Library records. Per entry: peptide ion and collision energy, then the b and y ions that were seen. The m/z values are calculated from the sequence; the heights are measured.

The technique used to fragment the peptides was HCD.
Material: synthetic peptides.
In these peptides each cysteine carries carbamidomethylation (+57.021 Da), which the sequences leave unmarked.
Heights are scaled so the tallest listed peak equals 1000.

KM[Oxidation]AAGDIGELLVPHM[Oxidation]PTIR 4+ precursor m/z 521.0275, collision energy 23
295.63 = 40 [b6++]
352.18 = 50 [b7++]
380.69 = 80 [b8++]
385.70 = 110 [y6++]
398.23 = 80 [y10+++]
418.21 = 20 [b4+]
434.23 = 1000 [y7++]
445.21 = 120 [b9++]
460.26 = 30 [y12+++]
483.76 = 410 [y8++]
486.30 = 40 [y4+]
501.75 = 70 [b10++]
540.31 = 570 [y9++]
558.29 = 50 [b11++]
590.26 = 650 [b6+]
596.85 = 490 [y10++]
633.34 = 30 [y5+]
661.37 = 200 [y11++]
689.88 = 560 [y12++]
703.34 = 230 [b7+]
760.37 = 150 [b8+]
867.45 = 280 [y7+]
889.41 = 320 [b9+]
1002.49 = 50 [b10+]

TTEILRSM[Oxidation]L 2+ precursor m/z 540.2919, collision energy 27
132.10 = 30 [y1+]
203.10 = 460 [b2+]
279.14 = 20 [y2+]
332.15 = 210 [b3+]
366.17 = 60 [y3+]
374.72 = 10 [y6++]
445.23 = 80 [b4+]
474.74 = 20 [b8++]
489.77 = 50 [y8++]
522.27 = 300 [y4+]
558.31 = 10 [b5+]
635.35 = 620 [y5+]
714.41 = 70 [b6+]
748.44 = 560 [y6+]
801.45 = 20 [b7+]
877.48 = 1000 [y7+]
948.48 = 30 [b8+]
978.53 = 70 [y8+]

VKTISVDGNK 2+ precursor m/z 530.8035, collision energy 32
147.11 = 130 [y1+]
228.17 = 330 [b2+]
261.16 = 60 [y2+]
318.18 = 340 [y3+]
329.22 = 110 [b3+]
433.20 = 290 [y4+]
442.30 = 10 [b4+]
481.27 = 270 [y9++]
529.33 = 10 [b5+]
532.27 = 130 [y5+]
619.30 = 500 [y6+]
732.39 = 290 [y7+]
743.43 = 10 [b7+]
833.44 = 1000 [y8+]
961.53 = 40 [y9+]

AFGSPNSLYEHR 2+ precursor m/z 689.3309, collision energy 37
175.12 = 410 [y1+]
219.11 = 480 [b2+]
276.13 = 220 [b3+]
312.18 = 440 [y2+]
441.22 = 170 [y3+]
508.25 = 180 [y8++]
604.28 = 370 [y4+]
717.37 = 160 [y5+]
804.40 = 390 [y6+]
918.44 = 280 [y7+]
1015.50 = 1000 [y8+]
1159.55 = 410 [y10+]

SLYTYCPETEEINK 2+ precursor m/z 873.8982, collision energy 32
147.11 = 70 [y1+]
201.12 = 420 [b2+]
261.16 = 220 [y2+]
364.19 = 200 [b3+]
374.24 = 110 [y3+]
465.23 = 150 [b4+]
480.24 = 40 [y8++]
503.28 = 140 [y4+]
560.25 = 100 [y9++]
628.30 = 20 [b5+]
632.33 = 80 [y5+]
641.78 = 10 [y10++]
733.37 = 160 [y6+]
788.33 = 10 [b6+]
862.42 = 60 [y7+]
959.47 = 1000 [y8+]
1119.50 = 460 [y9+]
1282.56 = 250 [y10+]
1383.61 = 200 [y11+]
1546.67 = 50 [y12+]

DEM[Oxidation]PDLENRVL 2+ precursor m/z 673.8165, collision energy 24
132.10 = 10 [y1+]
231.17 = 30 [y2+]
245.08 = 100 [b2+]
387.27 = 20 [y3+]
392.11 = 470 [b3+]
478.26 = 100 [y8++]
501.31 = 80 [y4+]
551.78 = 420 [y9++]
558.73 = 90 [b9++]
604.19 = 20 [b5+]
608.27 = 160 [b10++]
616.30 = 10 [y10++]
630.36 = 120 [y5+]
717.28 = 40 [b6+]
743.44 = 70 [y6+]
846.32 = 30 [b7+]
858.47 = 40 [y7+]
955.52 = 1000 [y8+]
1102.56 = 30 [y9+]
1116.46 = 20 [b9+]

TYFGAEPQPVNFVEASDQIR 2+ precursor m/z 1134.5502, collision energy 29
175.12 = 50 [y1+]
265.12 = 130 [b2+]
412.19 = 40 [b3+]
416.26 = 90 [y3+]
469.21 = 30 [b4+]
531.29 = 40 [y4+]
540.25 = 70 [b5+]
618.32 = 80 [y5+]
669.29 = 130 [b6+]
687.85 = 150 [y12++]
689.36 = 130 [y6+]
766.34 = 10 [b7+]
800.41 = 370 [y14++]
818.40 = 170 [y7+]
864.93 = 20 [y15++]
894.40 = 70 [b8+]
917.47 = 140 [y8+]
1002.49 = 40 [y18++]
1064.54 = 130 [y9+]
1090.52 = 20 [b10+]
1178.58 = 240 [y10+]
1277.65 = 40 [y11+]
1374.70 = 820 [y12+]
1502.76 = 40 [y13+]
1599.81 = 1000 [y14+]
1728.86 = 70 [y15+]
1856.91 = 20 [y17+]

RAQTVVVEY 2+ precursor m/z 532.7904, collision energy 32
182.08 = 490 [y1+]
278.66 = 60 [b5++]
311.12 = 50 [y2+]
328.20 = 70 [b6++]
356.20 = 20 [b3+]
377.73 = 10 [b7++]
410.19 = 20 [y3+]
457.25 = 90 [b4+]
556.32 = 420 [b5+]
655.39 = 1000 [b6+]
754.46 = 730 [b7+]
883.50 = 540 [b8+]

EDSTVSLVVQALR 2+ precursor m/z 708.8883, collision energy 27
175.12 = 50 [y1+]
245.08 = 60 [b2+]
288.20 = 40 [y2+]
332.11 = 40 [b3+]
359.24 = 70 [y3+]
433.16 = 50 [b4+]
487.30 = 140 [y4+]
532.22 = 50 [b5+]
586.37 = 310 [y5+]
619.26 = 20 [b6+]
685.44 = 410 [y6+]
798.52 = 220 [y7+]
831.41 = 20 [b8+]
885.55 = 1000 [y8+]
984.62 = 220 [y9+]
1085.67 = 70 [y10+]
1172.70 = 60 [y11+]

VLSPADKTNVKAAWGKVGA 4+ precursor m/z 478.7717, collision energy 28
147.08 = 30 [y2+]
213.16 = 320 [b2+]
246.14 = 30 [y3+]
300.19 = 50 [b3+]
309.17 = 10 [y6++]
374.24 = 10 [y4+]
431.26 = 80 [y5+]
444.26 = 50 [y9++]
482.27 = 10 [y14+++]
505.95 = 70 [y15+++]
513.28 = 10 [b10++]
538.30 = 730 [y16+++]
550.81 = 20 [y11++]
567.31 = 1000 [y17+++]
601.34 = 40 [y12++]
605.00 = 120 [y18+++]
617.34 = 70 [y6+]
665.39 = 20 [y13++]
688.38 = 50 [y7+]
722.90 = 40 [y14++]
758.42 = 60 [y15++]
759.41 = 90 [y8+]
806.94 = 60 [y16++]

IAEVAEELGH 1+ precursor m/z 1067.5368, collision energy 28
156.08 = 360 [y1+]
185.13 = 50 [b2+]
213.10 = 480 [y2+]
314.17 = 390 [b3+]
326.18 = 660 [y3+]
413.24 = 240 [b4+]
455.22 = 510 [y4+]
484.28 = 270 [b5+]
584.27 = 380 [y5+]
613.32 = 480 [b6+]
655.30 = 530 [y6+]
742.36 = 1000 [b7+]
754.37 = 340 [y7+]
855.45 = 250 [b8+]
883.42 = 180 [y8+]
912.47 = 270 [b9+]
954.45 = 90 [y9+]

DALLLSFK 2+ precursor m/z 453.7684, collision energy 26
147.11 = 60 [y1+]
187.07 = 460 [b2+]
294.18 = 110 [y2+]
300.16 = 420 [b3+]
304.19 = 20 [y5++]
360.74 = 110 [y6++]
381.21 = 290 [y3+]
413.24 = 90 [b4+]
494.30 = 690 [y4+]
607.38 = 1000 [y5+]
720.47 = 740 [y6+]
791.50 = 10 [y7+]

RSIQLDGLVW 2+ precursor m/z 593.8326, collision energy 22
205.10 = 640 [y1+]
304.17 = 300 [y2+]
385.71 = 20 [b7++]
442.25 = 180 [b8++]
485.28 = 20 [b4+]
491.79 = 140 [b9++]
598.37 = 30 [b5+]
713.39 = 30 [b6+]
770.42 = 100 [b7+]
883.50 = 680 [b8+]
982.57 = 1000 [b9+]